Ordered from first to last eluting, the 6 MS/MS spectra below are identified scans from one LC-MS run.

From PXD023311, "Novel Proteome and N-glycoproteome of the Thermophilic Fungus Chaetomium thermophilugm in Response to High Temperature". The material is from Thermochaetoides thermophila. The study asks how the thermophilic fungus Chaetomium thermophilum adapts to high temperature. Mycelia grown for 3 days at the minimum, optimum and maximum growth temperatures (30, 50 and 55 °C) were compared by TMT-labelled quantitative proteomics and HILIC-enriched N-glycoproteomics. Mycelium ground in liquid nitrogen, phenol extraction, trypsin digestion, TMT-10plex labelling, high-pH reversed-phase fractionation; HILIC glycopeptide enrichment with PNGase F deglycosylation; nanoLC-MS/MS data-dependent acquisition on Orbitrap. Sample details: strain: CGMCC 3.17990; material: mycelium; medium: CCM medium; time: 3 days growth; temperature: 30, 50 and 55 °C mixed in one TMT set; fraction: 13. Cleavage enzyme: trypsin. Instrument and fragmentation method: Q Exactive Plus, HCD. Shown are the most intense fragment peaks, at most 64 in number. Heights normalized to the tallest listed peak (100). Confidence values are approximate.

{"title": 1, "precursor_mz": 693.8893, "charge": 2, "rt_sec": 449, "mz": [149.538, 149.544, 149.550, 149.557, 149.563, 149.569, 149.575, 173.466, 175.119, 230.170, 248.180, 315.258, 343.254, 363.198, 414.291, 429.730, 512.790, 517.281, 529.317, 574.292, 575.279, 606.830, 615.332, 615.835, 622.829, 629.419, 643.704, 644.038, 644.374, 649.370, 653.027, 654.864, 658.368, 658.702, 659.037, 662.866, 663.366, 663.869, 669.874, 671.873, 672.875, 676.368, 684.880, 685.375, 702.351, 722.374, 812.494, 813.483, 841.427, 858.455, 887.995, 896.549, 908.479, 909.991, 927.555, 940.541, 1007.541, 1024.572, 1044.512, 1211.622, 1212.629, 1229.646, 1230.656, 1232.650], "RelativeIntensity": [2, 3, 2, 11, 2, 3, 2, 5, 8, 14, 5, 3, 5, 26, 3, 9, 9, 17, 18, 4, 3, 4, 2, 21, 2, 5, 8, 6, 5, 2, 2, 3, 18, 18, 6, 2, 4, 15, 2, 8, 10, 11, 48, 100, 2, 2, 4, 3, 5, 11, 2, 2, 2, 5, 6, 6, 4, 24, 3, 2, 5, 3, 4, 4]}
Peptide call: (+229.16)-LAN(+0.98)QRPNSTR
Reliability: 0.85
Modified residues: a TMT 6/10/11-plex tag on the N-terminus and deamidation on N3 | Explained intensity: 54% | Neutral mass: 1385.764 Da
Marked peaks:
- y1, 175.119
- intact tag, 230.170
- a1, 315.258
- b1, 343.254
- y3, 363.198
- b2, 414.291
- y7²⁺, 429.730
- b7²⁺, 512.790
- b3, 529.317
- y5, 574.292
- b9²⁺, 606.830
- precursor-H2O²⁺, 684.880
- precursor-NH3²⁺, 685.375
- b5, 813.483
- y7-NH3, 841.427
- y7, 858.455
- b7-NH3, 1007.541
- b7, 1024.572
- y9, 1044.512

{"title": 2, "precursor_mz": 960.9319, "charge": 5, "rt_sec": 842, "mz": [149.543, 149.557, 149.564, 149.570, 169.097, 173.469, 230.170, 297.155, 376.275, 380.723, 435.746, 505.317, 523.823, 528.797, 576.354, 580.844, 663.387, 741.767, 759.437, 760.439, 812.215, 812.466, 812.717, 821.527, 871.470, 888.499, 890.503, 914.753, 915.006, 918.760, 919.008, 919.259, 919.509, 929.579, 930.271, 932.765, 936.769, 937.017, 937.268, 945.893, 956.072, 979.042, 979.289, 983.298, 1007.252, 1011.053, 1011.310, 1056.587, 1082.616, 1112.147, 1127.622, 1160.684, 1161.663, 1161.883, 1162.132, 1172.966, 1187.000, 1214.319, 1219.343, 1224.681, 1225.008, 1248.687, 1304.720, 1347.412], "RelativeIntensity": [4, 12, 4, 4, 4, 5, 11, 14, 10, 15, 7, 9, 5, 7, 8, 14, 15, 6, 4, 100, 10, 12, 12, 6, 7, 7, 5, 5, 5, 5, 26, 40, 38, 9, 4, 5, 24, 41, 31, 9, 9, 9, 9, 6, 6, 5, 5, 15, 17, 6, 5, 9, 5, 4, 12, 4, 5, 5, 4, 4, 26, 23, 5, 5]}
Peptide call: (+229.16)-FSK(+229.16)PQNPPAQK(+229.16)PSQPASK(+229.16)PSPEPSQDAPAQPSAEK(+229.16) picked at isotope +1
Reliability: 0.90
Modified residues: a TMT 6/10/11-plex tag on the N-terminus, a TMT 6/10/11-plex tag on K3, a TMT 6/10/11-plex tag on K11, a TMT 6/10/11-plex tag on K18 and a TMT 6/10/11-plex tag on K35 | Explained intensity: 50% | Neutral mass: 4799.623 Da (M+1 peak)
Marked peaks:
- int PA, 169.097
- intact tag, 230.170
- int PAQ, 297.155
- y1, 376.275
- y5²⁺, 380.723
- y6-H2O²⁺, 435.746
- y2, 505.317
- b5²⁺, 523.823
- y8²⁺, 528.797
- y3, 576.354
- b6²⁺, 580.844
- y4, 663.387
- b14³⁺, 741.767
- y5, 760.439
- b3, 821.527
- y6-NH3, 871.470
- y6, 888.499
- b18³⁺, 945.893
- b11²⁺, 956.072
- b20³⁺, 1007.252
- y8, 1056.587
- b22³⁺, 1082.616
- b14²⁺, 1112.147
- y9, 1127.622
- b6, 1160.684
- b26³⁺, 1225.008
- b27³⁺, 1248.687
- b29³⁺, 1304.720
- b30³⁺, 1347.412

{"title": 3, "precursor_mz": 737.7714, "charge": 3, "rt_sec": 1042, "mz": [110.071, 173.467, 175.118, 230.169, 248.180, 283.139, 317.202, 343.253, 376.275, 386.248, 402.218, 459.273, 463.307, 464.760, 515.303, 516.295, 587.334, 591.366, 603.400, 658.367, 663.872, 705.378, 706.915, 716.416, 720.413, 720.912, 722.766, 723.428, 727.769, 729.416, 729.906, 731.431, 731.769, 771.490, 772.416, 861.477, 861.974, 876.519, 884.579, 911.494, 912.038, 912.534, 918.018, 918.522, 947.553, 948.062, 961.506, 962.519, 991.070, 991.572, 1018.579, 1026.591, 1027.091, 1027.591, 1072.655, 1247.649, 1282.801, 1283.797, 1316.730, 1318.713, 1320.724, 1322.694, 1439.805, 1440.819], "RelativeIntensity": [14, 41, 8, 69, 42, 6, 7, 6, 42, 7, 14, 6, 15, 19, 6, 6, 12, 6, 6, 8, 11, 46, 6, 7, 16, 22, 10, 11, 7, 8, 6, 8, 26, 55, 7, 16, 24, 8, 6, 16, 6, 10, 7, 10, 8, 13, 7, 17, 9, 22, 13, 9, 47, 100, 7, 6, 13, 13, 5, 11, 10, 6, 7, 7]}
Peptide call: (+229.16)-SAAGAANRPISTLPANIK(+229.16) picked at isotope +1
Reliability: 0.99
Modified residues: a TMT 6/10/11-plex tag on the N-terminus and a TMT 6/10/11-plex tag on K18 | Explained intensity: 50% | Neutral mass: 2210.292 Da (M+1 peak)
Marked peaks:
- intact tag, 230.169
- int PAN, 283.139
- b1, 317.202
- y1, 376.275
- y5²⁺, 386.248
- b3, 459.273
- b8²⁺, 464.760
- b4, 516.295
- b5, 587.334
- y3, 603.400
- b6, 658.367
- b12²⁺, 663.872
- b13²⁺, 720.413
- b13²⁺ 13C, 720.912
- precursor-H2O³⁺, 731.431
- precursor-NH3³⁺, 731.769
- y5, 771.490
- b7, 772.416
- b16²⁺, 861.477
- b16²⁺ 13C, 861.974
- y15²⁺, 876.519
- y6, 884.579
- b8-NH3, 911.494
- y16²⁺, 912.038
- y16²⁺ 13C, 912.534
- b17²⁺, 918.018
- b17²⁺ 13C, 918.522
- y17²⁺, 947.553
- y17²⁺ 13C, 948.062
- y8, 1072.655
- y10, 1282.801
- y10 13C, 1283.797
- b13, 1439.805
- b13 13C, 1440.819

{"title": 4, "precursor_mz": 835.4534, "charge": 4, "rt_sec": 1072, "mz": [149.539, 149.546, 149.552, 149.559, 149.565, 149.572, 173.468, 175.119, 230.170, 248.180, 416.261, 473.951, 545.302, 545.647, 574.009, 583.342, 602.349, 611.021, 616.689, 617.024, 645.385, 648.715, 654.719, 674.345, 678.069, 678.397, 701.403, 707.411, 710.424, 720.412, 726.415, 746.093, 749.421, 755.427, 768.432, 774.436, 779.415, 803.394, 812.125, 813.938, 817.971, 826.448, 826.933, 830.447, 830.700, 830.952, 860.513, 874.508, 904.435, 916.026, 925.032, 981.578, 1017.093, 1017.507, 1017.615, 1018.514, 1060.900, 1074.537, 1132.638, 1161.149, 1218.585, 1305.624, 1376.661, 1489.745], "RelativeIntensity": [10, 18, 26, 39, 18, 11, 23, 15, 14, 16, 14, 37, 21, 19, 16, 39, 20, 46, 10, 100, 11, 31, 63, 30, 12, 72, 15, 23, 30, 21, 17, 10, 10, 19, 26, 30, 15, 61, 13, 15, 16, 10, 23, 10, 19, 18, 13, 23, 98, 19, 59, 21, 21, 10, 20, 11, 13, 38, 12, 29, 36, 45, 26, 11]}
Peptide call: (+229.16)-DK(+229.16)STGK(+229.16)DQSITIASGSGLTEEEIQR picked at isotope +1
Reliability: 0.99
Modified residues: a TMT 6/10/11-plex tag on the N-terminus, a TMT 6/10/11-plex tag on K2 and a TMT 6/10/11-plex tag on K6 | Explained intensity: 68% | Neutral mass: 3337.784 Da (M+1 peak)
Marked peaks:
- y1, 175.119
- intact tag, 230.170
- y3, 416.261
- b7³⁺, 473.951
- y4, 545.302
- b9³⁺, 545.647
- b10³⁺, 583.342
- b11³⁺, 617.024
- b12³⁺, 654.719
- y5, 674.345
- b13³⁺, 678.397
- b14³⁺, 707.411
- b7²⁺, 710.424
- b15³⁺, 726.415
- b16³⁺, 755.427
- b17³⁺, 774.436
- y6, 803.394
- b18³⁺, 812.125
- b9²⁺, 817.971
- precursor-H2O⁴⁺, 830.700
- precursor-NH3⁴⁺, 830.952
- b10²⁺, 874.508
- y7, 904.435
- b11-H2O²⁺, 916.026
- b11²⁺, 925.032
- b12²⁺, 981.578
- b13²⁺, 1017.093
- y9, 1074.537
- b16²⁺, 1132.638
- b17²⁺, 1161.149
- y11, 1218.585
- y12, 1305.624
- y13, 1376.661
- y14, 1489.745

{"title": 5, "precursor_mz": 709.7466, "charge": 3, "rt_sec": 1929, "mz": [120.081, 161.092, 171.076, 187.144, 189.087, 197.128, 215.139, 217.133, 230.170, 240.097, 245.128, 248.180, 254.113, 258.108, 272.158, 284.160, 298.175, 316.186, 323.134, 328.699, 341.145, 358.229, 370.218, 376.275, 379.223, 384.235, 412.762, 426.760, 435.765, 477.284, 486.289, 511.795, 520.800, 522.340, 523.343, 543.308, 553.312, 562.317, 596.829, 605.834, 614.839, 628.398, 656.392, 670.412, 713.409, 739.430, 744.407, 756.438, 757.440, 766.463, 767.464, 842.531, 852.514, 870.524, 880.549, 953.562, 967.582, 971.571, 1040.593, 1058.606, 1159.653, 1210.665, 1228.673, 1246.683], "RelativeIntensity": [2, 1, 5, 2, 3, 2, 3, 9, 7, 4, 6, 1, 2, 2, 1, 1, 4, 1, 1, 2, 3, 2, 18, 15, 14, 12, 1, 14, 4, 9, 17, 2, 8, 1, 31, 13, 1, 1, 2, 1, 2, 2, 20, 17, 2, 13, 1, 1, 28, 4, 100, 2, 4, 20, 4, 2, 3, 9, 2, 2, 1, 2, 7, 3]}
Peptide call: (+229.16)-QGQITITSTSLPFFK(+229.16) picked at isotope +1
Reliability: 0.99
Modified residues: a TMT 6/10/11-plex tag on the N-terminus and a TMT 6/10/11-plex tag on K15 | Explained intensity: 74% | Neutral mass: 2126.218 Da (M+1 peak)
Marked peaks:
- imm F, 120.081
- int TS-CO, 161.092
- int TS-H2O, 171.076
- int IT-CO, 187.144
- int TS, 189.087
- int IT-H2O, 197.128
- int IT, 215.139
- int PF-CO, 217.133
- intact tag, 230.170
- int PF, 245.128
- int SLP, 298.175
- int TIT, 316.186
- b1, 358.229
- y1, 376.275
- y4²⁺, 384.235
- y2, 523.343
- b3, 543.308
- a4, 628.398
- b4, 656.392
- y3, 670.412
- b5-H2O, 739.430
- b5, 757.440
- y4, 767.464
- a6, 842.531
- b6-H2O, 852.514
- b6, 870.524
- y5, 880.549
- b7-H2O, 953.562
- y6, 967.582
- b7, 971.571
- b8-H2O, 1040.593
- b8, 1058.606
- b9, 1159.653
- b10-H2O, 1228.673
- b10, 1246.683

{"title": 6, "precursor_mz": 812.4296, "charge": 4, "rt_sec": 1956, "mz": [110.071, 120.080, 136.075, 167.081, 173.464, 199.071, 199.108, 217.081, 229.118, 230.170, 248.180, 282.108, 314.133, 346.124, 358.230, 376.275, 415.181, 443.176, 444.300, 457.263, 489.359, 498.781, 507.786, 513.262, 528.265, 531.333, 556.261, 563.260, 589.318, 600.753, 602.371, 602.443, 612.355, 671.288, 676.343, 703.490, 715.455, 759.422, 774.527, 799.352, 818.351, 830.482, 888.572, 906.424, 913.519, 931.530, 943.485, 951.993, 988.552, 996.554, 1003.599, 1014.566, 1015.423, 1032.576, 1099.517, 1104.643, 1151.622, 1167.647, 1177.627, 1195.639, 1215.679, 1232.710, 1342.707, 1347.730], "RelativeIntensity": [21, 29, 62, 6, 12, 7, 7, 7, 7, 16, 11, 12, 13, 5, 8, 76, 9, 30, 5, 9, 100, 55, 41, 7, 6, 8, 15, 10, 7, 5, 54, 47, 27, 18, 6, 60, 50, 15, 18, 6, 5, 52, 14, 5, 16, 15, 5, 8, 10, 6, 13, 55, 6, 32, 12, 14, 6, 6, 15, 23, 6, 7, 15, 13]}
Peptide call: (+229.16)-LTSAIDTTYFPTDEIDQTDNATLLK(+229.16) picked at isotope +2
Reliability: 0.99
Modified residues: a TMT 6/10/11-plex tag on the N-terminus and a TMT 6/10/11-plex tag on K25 | Explained intensity: 75% | Neutral mass: 3245.689 Da (M+2 peak)
Marked peaks:
- imm F, 120.080
- imm Y, 136.075
- int DT-H2O, 199.071
- int PT, 199.108
- int DT, 217.081
- int ID, 229.118
- intact tag, 230.170
- int PTD, 314.133
- int TDE, 346.124
- y1, 376.275
- int PTDE, 443.176
- b2, 444.300
- y2, 489.359
- b3, 531.333
- int PTDEI, 556.261
- b4, 602.371
- y3, 602.443
- int PTDEID, 671.288
- y4, 703.490
- b5, 715.455
- y5, 774.527
- b6, 830.482
- y6, 888.572
- b7-H2O, 913.519
- b7, 931.530
- y15-NH3²⁺, 943.485
- y15²⁺, 951.993
- y7, 1003.599
- b8-H2O, 1014.566
- b8, 1032.576
- y8, 1104.643
- a9, 1167.647
- b9-H2O, 1177.627
- b9, 1195.639
- y9-NH3, 1215.679
- y9, 1232.710
- b10, 1342.707
- y10, 1347.730